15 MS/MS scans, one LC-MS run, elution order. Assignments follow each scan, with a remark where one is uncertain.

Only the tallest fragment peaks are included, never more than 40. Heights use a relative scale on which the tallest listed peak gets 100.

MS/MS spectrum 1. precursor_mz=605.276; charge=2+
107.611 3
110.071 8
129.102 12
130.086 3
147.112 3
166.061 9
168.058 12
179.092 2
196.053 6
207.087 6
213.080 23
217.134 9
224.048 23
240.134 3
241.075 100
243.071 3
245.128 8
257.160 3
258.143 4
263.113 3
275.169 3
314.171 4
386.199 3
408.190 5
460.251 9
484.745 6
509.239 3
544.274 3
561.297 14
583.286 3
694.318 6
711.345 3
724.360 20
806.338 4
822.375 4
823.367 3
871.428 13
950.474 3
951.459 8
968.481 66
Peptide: CHPFYTGQQK selected as M+1 0.90
Organism: Blautia producta
Annotated peaks:
107.611 3 ?
110.071 8 immonium H
129.102 12 y1-H2O
130.086 3 y1-NH3
147.112 3 y1
166.061 9 ?
168.058 12 ?
179.092 2 ?
196.053 6 ?
207.087 6 ?
213.080 23 a2
217.134 9 internal-PF-CO
224.048 23 ?
240.134 3 ?
241.075 100 b2
243.071 3 ?
245.128 8 internal-PF
257.160 3 y2-H2O
258.143 4 y2-NH3
263.113 3 ?
275.169 3 y2
314.171 4 ?
386.199 3 y3-NH3
408.190 5 internal-PFY
460.251 9 y4
484.745 6 y8²⁺
509.239 3 internal-PFYT
544.274 3 y5-NH3
561.297 14 y5
583.286 3 ?
694.318 6 internal-PFYTGQ
711.345 3 ?
724.360 20 y6
806.338 4 ?
822.375 4 ?
823.367 3 ?
871.428 13 y7
950.474 3 y8-H2O
951.459 8 y8-NH3
968.481 66 y8

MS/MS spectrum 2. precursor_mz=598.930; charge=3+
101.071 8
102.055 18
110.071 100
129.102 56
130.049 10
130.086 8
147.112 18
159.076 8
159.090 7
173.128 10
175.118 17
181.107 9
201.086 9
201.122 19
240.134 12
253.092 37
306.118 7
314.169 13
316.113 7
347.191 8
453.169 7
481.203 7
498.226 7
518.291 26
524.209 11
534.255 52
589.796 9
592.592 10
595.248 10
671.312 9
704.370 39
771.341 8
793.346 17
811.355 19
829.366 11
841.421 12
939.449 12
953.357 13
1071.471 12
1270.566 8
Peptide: HDAEAAQDDHWTLER selected as M+1 0.99
Backbone bonds with an ion: 9 of 14
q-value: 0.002
Organism: Blautia producta
Annotated peaks:
101.071 8 immonium Q
102.055 18 immonium E
110.071 100 immonium H
129.102 56 ?
130.049 10 ?
130.086 8 ?
147.112 18 ?
159.076 8 ?
159.090 7 immonium W
173.128 10 ?
175.118 17 y1
181.107 9 ?
201.086 9 internal-AE
201.122 19 ?
240.134 12 ?
253.092 37 b2
306.118 7 b3-H2O
314.169 13 ?
316.113 7 internal-DAE
347.191 8 ?
453.169 7 b4
481.203 7 ?
498.226 7 ?
518.291 26 y4
524.209 11 b5
534.255 52 ?
589.796 9 ?
592.592 10 parent-H2O³⁺
595.248 10 b6
671.312 9 y11²⁺
704.370 39 y5
771.341 8 y13²⁺
793.346 17 ?
811.355 19 ?
829.366 11 ?
841.421 12 y6
939.449 12 ?
953.357 13 b9
1071.471 12 y8
1270.566 8 y10

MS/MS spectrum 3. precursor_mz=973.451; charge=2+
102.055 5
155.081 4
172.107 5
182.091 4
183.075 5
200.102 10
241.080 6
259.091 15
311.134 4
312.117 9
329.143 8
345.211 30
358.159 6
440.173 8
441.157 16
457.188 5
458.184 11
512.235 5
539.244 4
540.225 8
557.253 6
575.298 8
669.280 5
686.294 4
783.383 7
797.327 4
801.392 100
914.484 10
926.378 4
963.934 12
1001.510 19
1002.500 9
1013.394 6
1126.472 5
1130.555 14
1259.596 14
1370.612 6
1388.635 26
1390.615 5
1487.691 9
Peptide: QAEEVEEESIPETEPTK selected as M+1 0.99
Backbone bonds with an ion: 11 of 16
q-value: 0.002
Organism: Blautia producta
Annotated peaks:
102.055 5 immonium E
155.081 4 ?
172.107 5 a2
182.091 4 b2-H2O
183.075 5 b2-NH3
200.102 10 b2
241.080 6 internal-EE-H2O
259.091 15 internal-EE
311.134 4 b3-H2O
312.117 9 b3-NH3
329.143 8 b3
345.211 30 y3
358.159 6 internal-EEV
440.173 8 b4-H2O
441.157 16 b4-NH3
457.188 5 internal-PETE
458.184 11 b4
512.235 5 ?
539.244 4 b5-H2O
540.225 8 b5-NH3
557.253 6 b5
575.298 8 y5
669.280 5 ?
686.294 4 b6
783.383 7 y7-H2O
797.327 4 b7-H2O
801.392 100 y7
914.484 10 y8
926.378 4 b8-H2O
963.934 12 parent-H2O²⁺
1001.510 19 y9
1002.500 9 ?
1013.394 6 b9-H2O
1126.472 5 b10-H2O
1130.555 14 y10
1259.596 14 y11
1370.612 6 ?
1388.635 26 y12
1390.615 5 ?
1487.691 9 y13

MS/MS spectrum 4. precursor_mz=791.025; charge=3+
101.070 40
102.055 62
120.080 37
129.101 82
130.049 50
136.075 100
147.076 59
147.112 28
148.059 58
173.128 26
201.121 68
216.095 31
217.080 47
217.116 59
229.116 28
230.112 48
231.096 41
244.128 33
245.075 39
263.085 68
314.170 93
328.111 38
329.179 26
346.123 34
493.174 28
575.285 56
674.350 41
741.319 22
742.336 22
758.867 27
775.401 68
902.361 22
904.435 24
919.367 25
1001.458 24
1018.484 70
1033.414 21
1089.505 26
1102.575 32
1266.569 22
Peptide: ESEVM(ox)QQAYAQANETVNTANR selected as M+1 0.85; or another sequence or form 0.15
Backbone bonds with an ion: 8 of 20
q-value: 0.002
Organism: Blautia producta
Annotated peaks:
101.070 40 immonium Q
102.055 62 a1
120.080 37 ?
129.101 82 ?
130.049 50 ?
136.075 100 immonium Y
147.076 59 ?
147.112 28 ?
148.059 58 ?
173.128 26 ?
201.121 68 ?
216.095 31 ?
217.080 47 b2
217.116 59 ?
229.116 28 ?
230.112 48 ?
231.096 41 ?
244.128 33 ?
245.075 39 ?
263.085 68 ?
314.170 93 ?
328.111 38 b3-H2O
329.179 26 ?
346.123 34 b3
493.174 28 ?
575.285 56 y5
674.350 41 y6
741.319 22 ?
742.336 22 ?
758.867 27 ?
775.401 68 y7
902.361 22 ?
904.435 24 y8
919.367 25 b8
1001.458 24 y9-NH3
1018.484 70 y9
1033.414 21 ?
1089.505 26 ?
1102.575 32 ?
1266.569 22 ?

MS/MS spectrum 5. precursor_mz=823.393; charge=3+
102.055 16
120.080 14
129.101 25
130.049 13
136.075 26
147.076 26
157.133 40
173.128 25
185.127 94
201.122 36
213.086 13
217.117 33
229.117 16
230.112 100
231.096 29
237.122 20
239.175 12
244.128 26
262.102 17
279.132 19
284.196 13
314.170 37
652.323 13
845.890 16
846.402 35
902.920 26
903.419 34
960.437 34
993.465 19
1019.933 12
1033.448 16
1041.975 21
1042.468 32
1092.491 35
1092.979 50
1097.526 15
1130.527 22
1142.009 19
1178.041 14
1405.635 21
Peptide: IAVTYDNGEVFQHFGHTEQFK selected as M+1 0.85; or IAVTYDN(deam)GEVFQHFGHTEQFK 0.15
Either deamidation, or the instrument picked a heavier isotope.
Backbone bonds with an ion: 11 of 20
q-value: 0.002
Organism: Blautia producta
Annotated peaks, taking the likeliest candidate:
102.055 16 immonium E
120.080 14 immonium F
129.101 25 y1-H2O
130.049 13 ?
136.075 26 immonium Y
147.076 26 ?
157.133 40 a2
173.128 25 internal-VT-CO
185.127 94 b2
201.122 36 internal-VT
213.086 13 internal-TE-H2O
217.117 33 ?
229.117 16 internal-EV
230.112 100 ?
231.096 29 internal-TE
237.122 20 ?
239.175 12 ?
244.128 26 ?
262.102 17 ?
279.132 19 ?
284.196 13 b3
314.170 37 ?
652.323 13 y5
845.890 16 y14²⁺
846.402 35 y7
902.920 26 y15²⁺
903.419 34 y15²⁺ isotope
960.437 34 y16²⁺
993.465 19 y8
1019.933 12 ?
1033.448 16 y17-NH3²⁺
1041.975 21 y17²⁺
1042.468 32 y17²⁺ isotope
1092.491 35 y18²⁺
1092.979 50 ?
1097.526 15 ?
1130.527 22 y9
1142.009 19 y19²⁺
1178.041 14 ?
1405.635 21 y11

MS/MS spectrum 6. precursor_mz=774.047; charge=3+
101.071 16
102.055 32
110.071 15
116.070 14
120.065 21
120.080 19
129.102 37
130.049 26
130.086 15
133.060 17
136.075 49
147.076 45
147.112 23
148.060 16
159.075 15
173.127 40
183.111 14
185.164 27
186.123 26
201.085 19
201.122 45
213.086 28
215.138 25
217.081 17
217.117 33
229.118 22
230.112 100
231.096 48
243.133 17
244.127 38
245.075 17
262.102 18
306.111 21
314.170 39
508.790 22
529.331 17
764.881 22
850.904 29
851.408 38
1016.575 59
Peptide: GTM(ox)VTIGDGYYEPFDKPATIK selected as M+1 0.90
Backbone bonds with an ion: 7 of 20
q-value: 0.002
Organism: Blautia producta
Annotated peaks:
101.071 16 ?
102.055 32 immonium E
110.071 15 ?
116.070 14 ?
120.065 21 ?
120.080 19 immonium F
129.102 37 y1-H2O
130.049 26 ?
130.086 15 y1-NH3
133.060 17 ?
136.075 49 immonium Y
147.076 45 ?
147.112 23 y1
148.060 16 ?
159.075 15 b2
173.127 40 ?
183.111 14 ?
185.164 27 ?
186.123 26 ?
201.085 19 ?
201.122 45 ?
213.086 28 ?
215.138 25 ?
217.081 17 ?
217.117 33 ?
229.118 22 ?
230.112 100 ?
231.096 48 ?
243.133 17 ?
244.127 38 ?
245.075 17 ?
262.102 18 ?
306.111 21 b3
314.170 39 ?
508.790 22 y9²⁺
529.331 17 y5
764.881 22 y13²⁺
850.904 29 y15²⁺
851.408 38 y15²⁺ isotope
1016.575 59 y9

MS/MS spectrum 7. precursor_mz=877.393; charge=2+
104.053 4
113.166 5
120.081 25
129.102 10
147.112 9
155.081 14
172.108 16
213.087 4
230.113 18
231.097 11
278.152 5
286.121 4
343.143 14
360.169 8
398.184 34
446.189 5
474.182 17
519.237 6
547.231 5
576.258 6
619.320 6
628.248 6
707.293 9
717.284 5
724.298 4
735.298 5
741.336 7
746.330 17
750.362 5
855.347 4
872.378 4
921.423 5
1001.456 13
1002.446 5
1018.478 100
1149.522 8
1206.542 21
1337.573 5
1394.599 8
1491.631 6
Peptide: GGFPGMGMPGNMNNLMK selected as M+1 0.99
Backbone bonds with an ion: 11 of 16
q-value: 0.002
Organism: Blautia producta
Annotated peaks:
104.053 4 immonium M
113.166 5 ?
120.081 25 immonium F
129.102 10 y1-H2O
147.112 9 y1
155.081 14 internal-PG
172.108 16 ?
213.087 4 ?
230.113 18 ?
231.097 11 ?
278.152 5 y2
286.121 4 internal-PGM
343.143 14 internal-PGMG
360.169 8 ?
398.184 34 b5-H2O
446.189 5 ?
474.182 17 internal-PGMGM
519.237 6 a6
547.231 5 b6
576.258 6 ?
619.320 6 y5
628.248 6 internal-PGNMNN
707.293 9 a8
717.284 5 b8-H2O
724.298 4 ?
735.298 5 b8
741.336 7 ?
746.330 17 y14²⁺
750.362 5 y6
855.347 4 ?
872.378 4 ?
921.423 5 y8
1001.456 13 y9-NH3
1002.446 5 ?
1018.478 100 y9
1149.522 8 y10
1206.542 21 y11
1337.573 5 y12
1394.599 8 y13
1491.631 6 ?

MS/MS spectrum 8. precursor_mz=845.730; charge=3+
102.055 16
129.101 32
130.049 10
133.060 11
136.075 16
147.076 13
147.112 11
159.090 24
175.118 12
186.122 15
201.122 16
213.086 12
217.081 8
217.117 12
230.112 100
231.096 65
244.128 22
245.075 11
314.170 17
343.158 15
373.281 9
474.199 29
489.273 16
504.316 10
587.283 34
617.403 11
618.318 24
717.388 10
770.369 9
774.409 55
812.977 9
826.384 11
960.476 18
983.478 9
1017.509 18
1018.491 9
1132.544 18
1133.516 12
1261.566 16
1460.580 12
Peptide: GVPYHIWEYQEN(deam)GWGVETNVR selected as M+1 0.90
Backbone bonds with an ion: 10 of 20
Organism: Blautia producta
Annotated peaks:
102.055 16 immonium E
129.101 32 a2
130.049 10 ?
133.060 11 ?
136.075 16 immonium Y
147.076 13 ?
147.112 11 ?
159.090 24 immonium W
175.118 12 y1
186.122 15 ?
201.122 16 ?
213.086 12 ?
217.081 8 ?
217.117 12 ?
230.112 100 ?
231.096 65 ?
244.128 22 ?
245.075 11 ?
314.170 17 ?
343.158 15 ?
373.281 9 ?
474.199 29 ?
489.273 16 y4
504.316 10 ?
587.283 34 ?
617.403 11 ?
618.318 24 y5
717.388 10 y6
770.369 9 ?
774.409 55 y7
812.977 9 ?
826.384 11 y20³⁺
960.476 18 y8
983.478 9 ?
1017.509 18 y9
1018.491 9 ?
1132.544 18 y10
1133.516 12 ?
1261.566 16 y11
1460.580 12 ?

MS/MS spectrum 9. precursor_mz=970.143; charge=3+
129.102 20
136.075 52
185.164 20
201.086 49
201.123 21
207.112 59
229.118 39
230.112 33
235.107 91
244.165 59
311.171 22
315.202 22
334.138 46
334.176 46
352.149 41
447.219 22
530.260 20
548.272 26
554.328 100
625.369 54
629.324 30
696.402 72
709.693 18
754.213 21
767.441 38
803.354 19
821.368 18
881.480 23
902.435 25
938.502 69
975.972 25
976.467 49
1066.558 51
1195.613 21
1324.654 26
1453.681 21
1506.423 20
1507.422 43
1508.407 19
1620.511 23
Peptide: SYTITVN(deam)GVAYDVTVEEGAGNAAAPAAAPK 0.90
Backbone bonds with an ion: 12 of 29
Organism: Blautia producta
Annotated peaks:
129.102 20 y1-H2O
136.075 52 immonium Y
185.164 20 ?
201.086 49 ?
201.123 21 internal-TV
207.112 59 internal-AY-CO
229.118 39 internal-VE
230.112 33 ?
235.107 91 internal-AY
244.165 59 y2
311.171 22 internal-AAAP
315.202 22 y3
334.138 46 b3-H2O
334.176 46 internal-VAY
352.149 41 b3
447.219 22 b4-H2O
530.260 20 ?
548.272 26 b5-H2O
554.328 100 y6
625.369 54 y7
629.324 30 ?
696.402 72 y8
709.693 18 ?
754.213 21 ?
767.441 38 y9
803.354 19 ?
821.368 18 ?
881.480 23 y10
902.435 25 ?
938.502 69 y11
975.972 25 ?
976.467 49 ?
1066.558 51 y13
1195.613 21 y14
1324.654 26 y15
1453.681 21 ?
1506.423 20 ?
1507.422 43 ?
1508.407 19 ?
1620.511 23 ?

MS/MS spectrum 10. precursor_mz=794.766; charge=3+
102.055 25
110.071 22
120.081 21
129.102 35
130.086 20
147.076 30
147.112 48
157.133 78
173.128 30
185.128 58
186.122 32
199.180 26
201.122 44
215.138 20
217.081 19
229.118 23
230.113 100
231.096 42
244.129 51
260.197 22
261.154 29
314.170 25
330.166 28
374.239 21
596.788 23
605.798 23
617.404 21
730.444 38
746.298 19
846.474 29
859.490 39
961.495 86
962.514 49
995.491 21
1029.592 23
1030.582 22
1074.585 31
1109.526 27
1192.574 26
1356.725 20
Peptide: ALESPLYHIAANAGLEGSVIINK selected as M+2 0.75; or ALESPLYHIAAN(deam)AGLEGSVIINK selected as M+1 0.10
Either deamidation, or the instrument picked a heavier isotope.
Organism: Blautia producta
Annotated peaks, taking the likeliest candidate:
102.055 25 immonium E
110.071 22 immonium H
120.081 21 ?
129.102 35 y1-H2O
130.086 20 y1-NH3
147.076 30 ?
147.112 48 y1
157.133 78 a2
173.128 30 ?
185.128 58 b2
186.122 32 ?
199.180 26 ?
201.122 44 ?
215.138 20 ?
217.081 19 ?
229.118 23 ?
230.113 100 ?
231.096 42 ?
244.129 51 y2-NH3
260.197 22 ?
261.154 29 y2
314.170 25 b3
330.166 28 internal-LES
374.239 21 y3
596.788 23 ?
605.798 23 ?
617.404 21 ?
730.444 38 y7
746.298 19 ?
846.474 29 ?
859.490 39 y8
961.495 86 ?
962.514 49 ?
995.491 21 ?
1029.592 23 y10
1030.582 22 ?
1074.585 31 ?
1109.526 27 ?
1192.574 26 ?
1356.725 20 ?

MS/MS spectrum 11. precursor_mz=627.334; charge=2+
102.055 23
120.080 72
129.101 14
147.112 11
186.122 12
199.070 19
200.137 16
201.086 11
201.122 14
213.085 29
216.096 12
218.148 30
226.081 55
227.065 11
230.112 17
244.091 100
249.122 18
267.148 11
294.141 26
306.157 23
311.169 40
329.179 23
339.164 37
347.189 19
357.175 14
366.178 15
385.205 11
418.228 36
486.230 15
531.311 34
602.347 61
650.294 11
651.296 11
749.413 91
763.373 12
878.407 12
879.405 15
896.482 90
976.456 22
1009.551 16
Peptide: ENIFFALAEAK selected as M+1 0.99
Backbone bonds with an ion: 9 of 10
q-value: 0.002
Organism: Blautia producta
Annotated peaks:
102.055 23 a1
120.080 72 immonium F
129.101 14 y1-H2O
147.112 11 y1
186.122 12 ?
199.070 19 ?
200.137 16 y2-H2O
201.086 11 internal-AE
201.122 14 y2-NH3
213.085 29 ?
216.096 12 a2
218.148 30 y2
226.081 55 b2-H2O
227.065 11 b2-NH3
230.112 17 ?
244.091 100 b2
249.122 18 ?
267.148 11 ?
294.141 26 ?
306.157 23 ?
311.169 40 ?
329.179 23 a3
339.164 37 b3-H2O
347.189 19 y3
357.175 14 b3
366.178 15 internal-FFA
385.205 11 internal-ALAE
418.228 36 y4
486.230 15 b4-H2O
531.311 34 y5
602.347 61 y6
650.294 11 ?
651.296 11 ?
749.413 91 y7
763.373 12 ?
878.407 12 ?
879.405 15 ?
896.482 90 y8
976.456 22 ?
1009.551 16 ?

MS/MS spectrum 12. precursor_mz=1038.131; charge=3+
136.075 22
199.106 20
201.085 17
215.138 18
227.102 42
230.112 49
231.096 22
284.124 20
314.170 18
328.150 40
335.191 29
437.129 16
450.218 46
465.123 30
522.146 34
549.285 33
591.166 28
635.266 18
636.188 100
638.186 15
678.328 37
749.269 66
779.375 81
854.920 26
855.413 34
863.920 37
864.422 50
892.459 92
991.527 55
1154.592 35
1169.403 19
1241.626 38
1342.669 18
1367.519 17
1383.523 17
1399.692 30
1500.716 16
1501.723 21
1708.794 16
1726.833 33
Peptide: CPYCGNISM[+15.9949]GEITPETGTSYVLTEVDTSK selected as M+1 0.70; or CPYCGN[+0.9840]ISM[+15.9949]GEITPETGTSYVLTEVDTSK 0.15; or another sequence or form 0.15
Either deamidation, or the instrument picked a heavier isotope.
Organism: Blautia producta
Annotated peaks, taking the likeliest candidate:
136.075 22 immonium Y
199.106 20 internal-TP
201.085 17 ?
215.138 18 internal-IT
227.102 42 internal-PE
230.112 49 ?
231.096 22 internal-ET
284.124 20 ?
314.170 18 ?
328.150 40 internal-TPE
335.191 29 y3
437.129 16 ?
450.218 46 y4
465.123 30 ?
522.146 34 ?
549.285 33 y5
591.166 28 ?
635.266 18 ?
636.188 100 ?
638.186 15 ?
678.328 37 y6
749.269 66 ?
779.375 81 y7
854.920 26 y16-H2O²⁺
855.413 34 y16-NH3²⁺
863.920 37 y16²⁺
864.422 50 y16²⁺ isotope
892.459 92 y8
991.527 55 y9
1154.592 35 y10
1169.403 19 ?
1241.626 38 y11
1342.669 18 y12
1367.519 17 ?
1383.523 17 ?
1399.692 30 y13
1500.716 16 ?
1501.723 21 ?
1708.794 16 ?
1726.833 33 y16

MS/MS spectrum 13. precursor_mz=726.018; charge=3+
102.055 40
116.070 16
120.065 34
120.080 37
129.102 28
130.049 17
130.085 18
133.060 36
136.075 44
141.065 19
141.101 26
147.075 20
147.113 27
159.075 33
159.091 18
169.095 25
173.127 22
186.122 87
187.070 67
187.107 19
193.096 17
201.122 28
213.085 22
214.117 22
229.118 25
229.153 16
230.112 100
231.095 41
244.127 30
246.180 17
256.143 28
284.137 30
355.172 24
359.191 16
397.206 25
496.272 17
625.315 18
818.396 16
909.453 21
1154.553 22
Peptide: GEAPWAFYVNMSHLYYVK selected as M+1 0.60; or another sequence or form 0.40
Annotated peaks:
102.055 40 immonium E
116.070 16 ?
120.065 34 ?
120.080 37 immonium F
129.102 28 y1-H2O
130.049 17 ?
130.085 18 y1-NH3
133.060 36 ?
136.075 44 immonium Y
141.065 19 ?
141.101 26 ?
147.075 20 ?
147.113 27 y1
159.075 33 a2
159.091 18 immonium W
169.095 25 ?
173.127 22 ?
186.122 87 ?
187.070 67 b2
187.107 19 ?
193.096 17 ?
201.122 28 ?
213.085 22 ?
214.117 22 ?
229.118 25 ?
229.153 16 y2-NH3
230.112 100 a3
231.095 41 ?
244.127 30 ?
246.180 17 y2
256.143 28 ?
284.137 30 ?
355.172 24 ?
359.191 16 ?
397.206 25 ?
496.272 17 ?
625.315 18 ?
818.396 16 ?
909.453 21 ?
1154.553 22 y9

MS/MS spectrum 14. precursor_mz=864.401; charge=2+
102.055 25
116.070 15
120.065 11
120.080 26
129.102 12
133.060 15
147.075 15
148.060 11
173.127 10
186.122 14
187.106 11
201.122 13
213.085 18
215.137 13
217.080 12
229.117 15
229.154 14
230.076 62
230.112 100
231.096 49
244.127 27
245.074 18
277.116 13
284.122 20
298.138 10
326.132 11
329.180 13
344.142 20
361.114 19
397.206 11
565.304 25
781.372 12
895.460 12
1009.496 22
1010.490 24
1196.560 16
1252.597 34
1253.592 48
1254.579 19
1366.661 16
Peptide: DNMLGWDITDYGLGR selected as M+2 0.85; or another sequence or form 0.15
Backbone bonds with an ion: 6 of 14
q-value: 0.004
Organism: Blautia producta
Annotated peaks:
102.055 25 ?
116.070 15 ?
120.065 11 ?
120.080 26 ?
129.102 12 ?
133.060 15 ?
147.075 15 ?
148.060 11 ?
173.127 10 ?
186.122 14 ?
187.106 11 ?
201.122 13 ?
213.085 18 ?
215.137 13 ?
217.080 12 ?
229.117 15 ?
229.154 14 ?
230.076 62 b2
230.112 100 ?
231.096 49 ?
244.127 27 ?
245.074 18 ?
277.116 13 ?
284.122 20 ?
298.138 10 ?
326.132 11 ?
329.180 13 ?
344.142 20 ?
361.114 19 b3
397.206 11 ?
565.304 25 y5
781.372 12 y7
895.460 12 ?
1009.496 22 y9
1010.490 24 y9 isotope
1196.560 16 ?
1252.597 34 y11
1253.592 48 y11 isotope
1254.579 19 ?
1366.661 16 ?

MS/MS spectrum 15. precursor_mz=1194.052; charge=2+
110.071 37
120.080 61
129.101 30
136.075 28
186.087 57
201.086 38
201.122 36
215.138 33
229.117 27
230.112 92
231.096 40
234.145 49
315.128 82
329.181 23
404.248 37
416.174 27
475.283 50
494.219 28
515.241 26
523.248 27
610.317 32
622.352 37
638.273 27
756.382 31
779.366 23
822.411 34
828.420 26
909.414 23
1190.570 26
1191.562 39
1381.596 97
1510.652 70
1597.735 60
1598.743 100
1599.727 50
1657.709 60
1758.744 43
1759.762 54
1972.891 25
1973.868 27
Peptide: GQEVTLTFEGEDEEEAFAAVSK selected as M+1 0.99
Backbone bonds with an ion: 13 of 21
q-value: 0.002
Organism: Blautia producta
Annotated peaks:
110.071 37 ?
120.080 61 immonium F
129.101 30 y1-H2O
136.075 28 ?
186.087 57 b2
201.086 38 internal-EA
201.122 36 internal-VT
215.138 33 internal-TL
229.117 27 internal-EV
230.112 92 ?
231.096 40 ?
234.145 49 y2
315.128 82 b3
329.181 23 internal-AAVS
404.248 37 y4
416.174 27 ?
475.283 50 y5
494.219 28 ?
515.241 26 b5
523.248 27 ?
610.317 32 b6-H2O
622.352 37 y6
638.273 27 ?
756.382 31 ?
779.366 23 ?
822.411 34 ?
828.420 26 ?
909.414 23 ?
1190.570 26 ?
1191.562 39 b11
1381.596 97 y13
1510.652 70 y14
1597.735 60 ?
1598.743 100 ?
1599.727 50 ?
1657.709 60 y15
1758.744 43 y16
1759.762 54 y16 isotope
1972.891 25 y18
1973.868 27 ?

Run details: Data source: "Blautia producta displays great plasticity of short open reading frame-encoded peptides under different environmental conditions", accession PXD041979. Organism(s): Blautia producta ATCC 27340 = DSM 2950. Sample details: strain: DSM 2950; genome: CP039126; material: cells; time: exponential phase; medium: YCFA; extract: low-molecular-weight fraction, basic depletion (ACN/TEAB). Digestion enzyme: trypsin. Dissociation method: HCD.